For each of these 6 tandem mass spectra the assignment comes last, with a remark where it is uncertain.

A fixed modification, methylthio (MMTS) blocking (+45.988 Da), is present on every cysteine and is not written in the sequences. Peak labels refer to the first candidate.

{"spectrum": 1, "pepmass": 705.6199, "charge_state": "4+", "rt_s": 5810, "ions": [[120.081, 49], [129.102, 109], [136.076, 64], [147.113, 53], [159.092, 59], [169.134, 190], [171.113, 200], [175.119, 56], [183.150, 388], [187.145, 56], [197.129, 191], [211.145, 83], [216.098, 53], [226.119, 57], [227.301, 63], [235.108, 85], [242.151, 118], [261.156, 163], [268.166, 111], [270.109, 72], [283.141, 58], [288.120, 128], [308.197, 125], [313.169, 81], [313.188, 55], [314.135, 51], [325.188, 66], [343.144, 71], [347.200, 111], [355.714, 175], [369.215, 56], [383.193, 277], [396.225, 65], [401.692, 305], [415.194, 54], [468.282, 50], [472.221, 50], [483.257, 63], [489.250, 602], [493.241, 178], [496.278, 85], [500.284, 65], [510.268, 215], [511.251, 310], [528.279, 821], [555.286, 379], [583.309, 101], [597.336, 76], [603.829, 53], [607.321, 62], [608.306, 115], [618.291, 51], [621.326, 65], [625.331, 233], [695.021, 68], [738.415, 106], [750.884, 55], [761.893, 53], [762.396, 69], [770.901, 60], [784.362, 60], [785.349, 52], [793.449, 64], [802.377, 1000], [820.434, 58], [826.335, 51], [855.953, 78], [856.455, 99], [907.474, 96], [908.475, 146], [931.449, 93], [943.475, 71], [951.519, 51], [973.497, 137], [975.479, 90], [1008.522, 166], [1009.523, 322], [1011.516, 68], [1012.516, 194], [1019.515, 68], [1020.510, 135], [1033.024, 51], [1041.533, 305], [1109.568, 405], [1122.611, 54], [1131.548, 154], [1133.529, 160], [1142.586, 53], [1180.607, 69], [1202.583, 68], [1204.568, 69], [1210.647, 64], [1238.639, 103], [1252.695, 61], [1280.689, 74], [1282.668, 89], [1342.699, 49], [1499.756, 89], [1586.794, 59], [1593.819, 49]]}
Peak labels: {"y1-H2O": 129.10, "y1": 147.11, "internal-PV-CO": 169.13, "b2": 171.11, "internal-PI-CO": 183.15, "internal-PV": 197.13, "internal-PI": 211.15, "internal-TN": 216.10, "b3": 242.15, "y2": 261.16, "internal-PVA": 268.17, "internal-PIP": 308.20, "b4": 313.19, "internal-PSE": 314.14, "internal-NPI": 325.19, "internal-PMN": 343.14, "internal-PTVA": 369.22, "b5-H2O": 396.23, "y7++": 401.69, "y4-NH3": 472.22, "y4": 489.25, "a6": 500.28, "b6-H2O": 510.27, "b6-NH3": 511.25, "b6": 528.28, "y10++": 555.29, "a7": 597.34, "b7-H2O": 607.32, "b7-NH3": 608.31, "y5": 618.29, "internal-PPIPSE": 621.33, "b7": 625.33, "b8": 738.42, "y7-H2O": 784.36, "y7-NH3": 785.35, "y7": 802.38, "y18++": 943.48, "y9": 1012.52, "y20-NH3++": 1033.02, "y20++": 1041.53, "y10": 1109.57, "b12": 1142.59, "y11": 1180.61, "b13-NH3": 1238.64, "b14": 1342.70}
Possible sequences:
* IGAATNPIPVADISPTVAPPIPSEPMNK with a sodium ion in place of a proton (+21.982 Da) (unlocalised): 90%

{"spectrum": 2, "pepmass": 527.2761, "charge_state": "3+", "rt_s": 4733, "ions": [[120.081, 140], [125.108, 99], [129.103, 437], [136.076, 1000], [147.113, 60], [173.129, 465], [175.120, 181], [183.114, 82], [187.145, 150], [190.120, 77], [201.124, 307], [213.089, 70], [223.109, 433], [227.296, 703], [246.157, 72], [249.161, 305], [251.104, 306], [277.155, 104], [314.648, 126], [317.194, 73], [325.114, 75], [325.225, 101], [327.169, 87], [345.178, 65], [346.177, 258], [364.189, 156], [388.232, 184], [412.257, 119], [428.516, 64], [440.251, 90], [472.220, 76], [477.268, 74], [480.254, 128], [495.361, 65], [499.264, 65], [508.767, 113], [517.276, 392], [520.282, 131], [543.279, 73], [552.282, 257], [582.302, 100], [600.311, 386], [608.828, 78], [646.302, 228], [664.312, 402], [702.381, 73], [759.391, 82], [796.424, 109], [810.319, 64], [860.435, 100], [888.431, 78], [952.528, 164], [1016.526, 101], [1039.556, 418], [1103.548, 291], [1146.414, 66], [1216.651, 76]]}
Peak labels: no assignments
Possible sequences: none found

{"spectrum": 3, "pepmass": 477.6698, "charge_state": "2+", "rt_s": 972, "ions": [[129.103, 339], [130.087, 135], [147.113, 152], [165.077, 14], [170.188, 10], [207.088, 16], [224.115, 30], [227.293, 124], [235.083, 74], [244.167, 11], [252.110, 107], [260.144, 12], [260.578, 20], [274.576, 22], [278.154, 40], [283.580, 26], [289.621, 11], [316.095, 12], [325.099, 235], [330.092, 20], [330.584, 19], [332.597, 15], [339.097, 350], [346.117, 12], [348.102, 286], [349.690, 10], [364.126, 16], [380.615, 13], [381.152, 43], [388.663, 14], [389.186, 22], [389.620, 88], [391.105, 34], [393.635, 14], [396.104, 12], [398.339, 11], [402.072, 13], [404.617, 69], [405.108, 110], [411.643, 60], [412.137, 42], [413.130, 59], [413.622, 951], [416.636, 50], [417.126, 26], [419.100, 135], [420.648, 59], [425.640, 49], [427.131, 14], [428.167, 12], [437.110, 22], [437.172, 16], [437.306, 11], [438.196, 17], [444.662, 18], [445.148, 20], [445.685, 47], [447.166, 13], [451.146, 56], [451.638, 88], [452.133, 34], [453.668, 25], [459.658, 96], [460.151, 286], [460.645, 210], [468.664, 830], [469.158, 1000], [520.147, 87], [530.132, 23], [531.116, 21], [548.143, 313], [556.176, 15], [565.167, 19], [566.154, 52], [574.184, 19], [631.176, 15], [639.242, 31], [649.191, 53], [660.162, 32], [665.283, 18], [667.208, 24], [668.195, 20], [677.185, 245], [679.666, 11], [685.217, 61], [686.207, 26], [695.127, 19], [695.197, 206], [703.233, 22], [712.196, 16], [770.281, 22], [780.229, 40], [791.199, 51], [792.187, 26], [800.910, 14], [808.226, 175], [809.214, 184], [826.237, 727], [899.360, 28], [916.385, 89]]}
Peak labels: {"y1-H2O": 129.10, "y1-NH3": 130.09, "y1": 147.11, "a2": 224.12, "b2-NH3": 235.08, "b2": 252.11, "y2-H2O": 260.14, "b4++": 274.58, "y2": 278.15, "b5-H2O++": 330.09, "b5-NH3++": 330.58, "b5++": 339.10, "b3-NH3": 364.13, "b3": 381.15, "y3-H2O": 389.19, "b6-NH3++": 396.10, "b6++": 404.62, "y6-H2O++": 411.64, "y6-NH3++": 412.14, "y6++": 420.65, "parent-H2O++": 468.66, "parent-NH3++": 469.16, "a4": 520.15, "b4-H2O": 530.13, "b4-NH3": 531.12, "b4": 548.14, "y4-H2O": 556.18, "y4": 574.18, "a5": 649.19, "b5-NH3": 660.16, "b5": 677.19, "y5-H2O": 685.22, "y5-NH3": 686.21, "y5": 703.23, "a6": 780.23, "b6-NH3": 791.20, "b6": 808.23}
Possible sequences:
* NHEEEMK with a calcium ion in place of two protons (+37.947 Da); the site is not settled: 90%

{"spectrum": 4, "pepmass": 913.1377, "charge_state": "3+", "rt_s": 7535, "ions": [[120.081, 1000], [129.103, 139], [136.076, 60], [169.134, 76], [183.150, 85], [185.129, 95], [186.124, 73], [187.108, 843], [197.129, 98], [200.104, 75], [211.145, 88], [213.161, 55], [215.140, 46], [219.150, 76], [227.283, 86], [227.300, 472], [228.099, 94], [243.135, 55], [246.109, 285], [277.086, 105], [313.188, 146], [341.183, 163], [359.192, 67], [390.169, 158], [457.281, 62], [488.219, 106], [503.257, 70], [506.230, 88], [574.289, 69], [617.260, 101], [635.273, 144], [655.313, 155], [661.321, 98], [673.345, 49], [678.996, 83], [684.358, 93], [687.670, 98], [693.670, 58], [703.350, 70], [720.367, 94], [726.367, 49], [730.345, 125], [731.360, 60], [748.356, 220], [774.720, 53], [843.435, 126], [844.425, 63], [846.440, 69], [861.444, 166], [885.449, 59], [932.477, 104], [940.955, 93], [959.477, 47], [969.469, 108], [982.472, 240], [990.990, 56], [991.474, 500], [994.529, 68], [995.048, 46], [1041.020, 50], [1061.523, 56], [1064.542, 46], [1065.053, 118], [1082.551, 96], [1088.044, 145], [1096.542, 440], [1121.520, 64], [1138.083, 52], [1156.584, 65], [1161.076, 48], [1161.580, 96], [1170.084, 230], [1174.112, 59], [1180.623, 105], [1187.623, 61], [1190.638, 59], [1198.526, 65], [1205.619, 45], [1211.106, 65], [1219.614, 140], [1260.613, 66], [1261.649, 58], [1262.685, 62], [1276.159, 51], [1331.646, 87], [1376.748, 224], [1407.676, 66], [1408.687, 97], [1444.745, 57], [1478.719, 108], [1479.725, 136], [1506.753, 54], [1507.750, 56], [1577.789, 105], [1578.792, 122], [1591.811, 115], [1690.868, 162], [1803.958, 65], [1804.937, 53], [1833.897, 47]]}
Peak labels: no assignments
Possible sequences: none found

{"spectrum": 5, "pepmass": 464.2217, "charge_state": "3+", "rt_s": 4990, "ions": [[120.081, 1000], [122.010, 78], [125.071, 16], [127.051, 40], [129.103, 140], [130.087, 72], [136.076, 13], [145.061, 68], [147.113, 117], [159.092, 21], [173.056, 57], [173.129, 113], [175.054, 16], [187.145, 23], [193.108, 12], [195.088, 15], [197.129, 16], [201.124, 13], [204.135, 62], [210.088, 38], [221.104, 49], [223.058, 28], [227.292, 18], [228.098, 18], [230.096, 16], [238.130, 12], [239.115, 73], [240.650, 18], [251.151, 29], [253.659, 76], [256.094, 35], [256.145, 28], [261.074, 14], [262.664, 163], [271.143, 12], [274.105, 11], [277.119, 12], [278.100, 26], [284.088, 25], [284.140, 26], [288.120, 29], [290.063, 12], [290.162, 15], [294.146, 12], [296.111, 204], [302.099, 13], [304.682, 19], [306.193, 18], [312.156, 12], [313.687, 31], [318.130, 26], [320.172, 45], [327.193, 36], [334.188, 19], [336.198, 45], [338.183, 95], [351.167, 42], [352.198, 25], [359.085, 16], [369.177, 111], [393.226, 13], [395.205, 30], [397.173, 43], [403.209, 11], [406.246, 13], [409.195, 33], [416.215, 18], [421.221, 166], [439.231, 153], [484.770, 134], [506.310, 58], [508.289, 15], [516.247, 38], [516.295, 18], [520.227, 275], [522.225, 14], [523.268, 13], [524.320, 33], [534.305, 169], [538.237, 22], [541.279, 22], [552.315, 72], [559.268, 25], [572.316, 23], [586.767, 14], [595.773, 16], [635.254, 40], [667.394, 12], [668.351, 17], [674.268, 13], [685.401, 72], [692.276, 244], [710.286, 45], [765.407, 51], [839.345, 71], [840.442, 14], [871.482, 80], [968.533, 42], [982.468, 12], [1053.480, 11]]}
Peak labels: {"F immonium": 120.08, "y1-H2O": 129.10, "y1-NH3": 130.09, "y1": 147.11, "a2": 173.13, "b2": 201.12, "internal-HT-H2O": 221.10, "internal-HT": 239.12, "internal-LH": 251.15, "y2-H2O": 278.10, "internal-GD[-18.0106]E": 284.09, "y2": 296.11, "y5++": 318.13, "b3-H2O": 320.17, "internal-LHT-H2O": 334.19, "b3": 338.18, "internal-LHT": 352.20, "internal-GD[-18.0106]EL": 397.17, "y3": 409.20, "b4-H2O": 421.22, "b4": 439.23, "y4-H2O": 520.23, "a5": 524.32, "b5-H2O": 534.31, "y4": 538.24, "b5": 552.32, "y10-H2O++": 586.77, "y10++": 595.77, "y5": 635.25, "y6-H2O": 674.27, "y6": 692.28, "y7": 839.35, "b9": 982.47, "y9": 1053.48}
Possible sequences:
* SLHTLFGD[-18.0106]ELCK: 65%
* SLHTLFGDE[-18.0106]LCK: 20%
Localization is not certain.

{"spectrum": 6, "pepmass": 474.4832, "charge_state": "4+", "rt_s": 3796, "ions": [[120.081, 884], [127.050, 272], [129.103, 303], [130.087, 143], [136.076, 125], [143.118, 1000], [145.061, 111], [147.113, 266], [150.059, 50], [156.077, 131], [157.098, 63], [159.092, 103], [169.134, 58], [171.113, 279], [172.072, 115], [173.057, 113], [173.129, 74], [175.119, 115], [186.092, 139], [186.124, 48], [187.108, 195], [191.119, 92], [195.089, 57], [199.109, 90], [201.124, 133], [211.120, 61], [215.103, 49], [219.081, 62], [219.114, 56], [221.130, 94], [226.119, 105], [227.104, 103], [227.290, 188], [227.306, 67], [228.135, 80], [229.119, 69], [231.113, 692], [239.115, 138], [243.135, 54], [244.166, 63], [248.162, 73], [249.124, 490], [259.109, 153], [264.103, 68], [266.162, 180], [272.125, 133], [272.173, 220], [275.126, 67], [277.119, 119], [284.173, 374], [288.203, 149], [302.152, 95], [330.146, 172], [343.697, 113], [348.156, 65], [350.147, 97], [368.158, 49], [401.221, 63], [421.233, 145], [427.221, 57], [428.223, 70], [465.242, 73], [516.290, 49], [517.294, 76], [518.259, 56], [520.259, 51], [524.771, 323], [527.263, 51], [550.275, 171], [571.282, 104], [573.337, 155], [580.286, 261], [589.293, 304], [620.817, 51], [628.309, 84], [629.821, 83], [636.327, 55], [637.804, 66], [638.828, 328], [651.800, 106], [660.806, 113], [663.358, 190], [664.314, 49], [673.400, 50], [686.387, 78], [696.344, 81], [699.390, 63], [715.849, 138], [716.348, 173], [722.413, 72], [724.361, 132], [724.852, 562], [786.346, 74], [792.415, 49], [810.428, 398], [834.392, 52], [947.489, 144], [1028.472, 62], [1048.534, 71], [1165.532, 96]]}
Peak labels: {"F immonium": 120.08, "y1-H2O": 129.10, "y1-NH3": 130.09, "internal-AV-CO": 143.12, "internal-GN[+0.9840]-CO": 145.06, "y1": 147.11, "internal-VG": 157.10, "internal-AV": 171.11, "internal-GN[+0.9840]": 173.06, "internal-N[+0.9840]V-CO": 187.11, "internal-FA-CO": 191.12, "internal-VE-CO": 201.12, "y3++": 211.12, "internal-N[+0.9840]V": 215.10, "internal-FA": 219.11, "internal-AVG": 228.14, "internal-VE": 229.12, "internal-TH": 239.12, "internal-IE": 243.14, "a2": 249.12, "b2-H2O": 259.11, "y2-H2O": 266.16, "internal-VGN[+0.9840]": 272.13, "internal-HH": 275.13, "b2": 277.12, "y2": 284.17, "b3-H2O": 330.15, "b3": 348.16, "internal-ETH-H2O": 350.15, "internal-ETH": 368.16, "y3": 421.23, "y7-H2O++": 465.24, "y8++": 524.77, "internal-HFIE": 527.26, "y4": 550.28, "y9-H2O++": 580.29, "y9++": 589.29, "y10-H2O++": 629.82, "y10++": 638.83, "y5": 663.36, "y11++": 696.34, "y12-H2O++": 715.85, "y12-H2O++ iso1": 716.35, "y12++": 724.85, "y6-H2O": 792.42, "y6": 810.43, "y7": 947.49, "y8": 1048.53}
Possible sequences:
* EFAVGN[+0.9840]VETHFIEHHK: 98%
PTMs: deamidation on N6
Chemical formula: C86H123N23O26
Monoisotopic mass: 1893.9010 Da
Intensity explained: 64%
Order taken from the database: E1-F2

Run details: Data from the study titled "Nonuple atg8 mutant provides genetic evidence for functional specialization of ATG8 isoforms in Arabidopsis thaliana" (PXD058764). Sample: Arabidopsis thaliana. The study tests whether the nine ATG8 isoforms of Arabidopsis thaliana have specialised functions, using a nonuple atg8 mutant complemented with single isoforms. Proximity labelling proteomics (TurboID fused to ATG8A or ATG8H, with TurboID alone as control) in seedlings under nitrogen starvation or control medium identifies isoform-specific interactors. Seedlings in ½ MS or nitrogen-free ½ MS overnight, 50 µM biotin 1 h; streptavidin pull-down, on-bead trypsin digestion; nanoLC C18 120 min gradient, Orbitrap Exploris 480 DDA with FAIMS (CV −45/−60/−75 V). Sample conditions: strain: Col-0; material: seedlings, 7-day-old; extract: streptavidin pull-down of biotinylated proteins, on-bead trypsin digest. Digestion: trypsin. Instrument: Orbitrap Exploris 480, HCD.